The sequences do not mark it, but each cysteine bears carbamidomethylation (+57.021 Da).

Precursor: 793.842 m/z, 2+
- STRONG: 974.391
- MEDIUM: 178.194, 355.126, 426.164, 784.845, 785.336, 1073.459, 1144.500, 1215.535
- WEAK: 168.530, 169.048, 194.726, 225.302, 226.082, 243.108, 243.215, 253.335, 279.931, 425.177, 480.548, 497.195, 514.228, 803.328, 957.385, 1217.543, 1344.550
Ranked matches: {"QNEAAVGNCAEHMR": 0.90}
Formula: C61H99N23O23S2
Matched intensity: 73%
Bonds covered: 6 of 13
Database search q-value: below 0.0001
Organism: Homo sapiens
Measured neutral mass: 1585.669 Da
Residues whose order the peaks leave open: Q1-N2, G7-N8, C9-R14
Peak assignments: 226.082 b2-NH3, 243.108 b2, 355.126 b3-NH3, 425.177 b4-H2O, 426.164 b4-NH3, 497.195 b5-NH3, 514.228 b5, 784.845 prec-H2O++, 785.336 prec-NH3++, 803.328 y6, 974.391 y8, 1073.459 y9, 1144.500 y10, 1215.535 y11

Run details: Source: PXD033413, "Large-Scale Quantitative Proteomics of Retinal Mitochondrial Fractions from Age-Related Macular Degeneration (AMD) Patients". Organism(s): Homo sapiens. The protease here was trypsin. Mass spectrometer used: Orbitrap Fusion Lumos.